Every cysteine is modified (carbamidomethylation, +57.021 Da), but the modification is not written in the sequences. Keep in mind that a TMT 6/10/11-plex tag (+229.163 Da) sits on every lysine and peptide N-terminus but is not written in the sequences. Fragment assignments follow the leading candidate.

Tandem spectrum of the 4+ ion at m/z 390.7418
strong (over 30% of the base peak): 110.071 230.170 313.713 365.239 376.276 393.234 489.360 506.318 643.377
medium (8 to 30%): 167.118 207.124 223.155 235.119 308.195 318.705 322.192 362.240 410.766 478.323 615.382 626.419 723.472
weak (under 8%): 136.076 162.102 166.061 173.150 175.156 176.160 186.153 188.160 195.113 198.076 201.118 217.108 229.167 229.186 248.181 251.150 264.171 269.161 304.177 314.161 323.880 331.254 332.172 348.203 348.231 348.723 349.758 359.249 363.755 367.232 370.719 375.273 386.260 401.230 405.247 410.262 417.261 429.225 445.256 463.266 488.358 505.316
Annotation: {"b1": 393.234, "H immonium": 110.071, "intact tag": 230.170, "b2": 506.318, "y1": 376.276, "y2": 489.360, "b3": 643.377, "a1": 365.239, "y3 2+": 313.713, "HP internal": 235.119, "a2": 478.323, "y3": 626.419, "b3 2+": 322.192, "y4": 723.472, "y4 2+": 362.240, "a3": 615.382, "HP-CO internal": 207.124, "y5 2+": 410.766, "PP-CO internal": 167.118, "LH-CO internal": 223.155, "LH internal": 251.150, "PP internal": 195.113, "b4 2+": 370.719, "HPP internal": 332.172, "HPPP internal": 429.225, "LHP internal": 348.203, "y1-NH3": 359.249, "Y immonium": 136.076, "LHPP internal": 445.256}
Best hit: YLHPPPHLK 99%
Cleavages seen: 8 of 8
Precursor neutral mass: 1558.938 Da
Order not shown by the fragments: none

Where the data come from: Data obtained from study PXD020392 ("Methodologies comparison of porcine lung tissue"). Organism: Sus scrofa domesticus. Proteins were digested with trypsin. Fragment spectra were generated by HCD and measured on Orbitrap Fusion Lumos.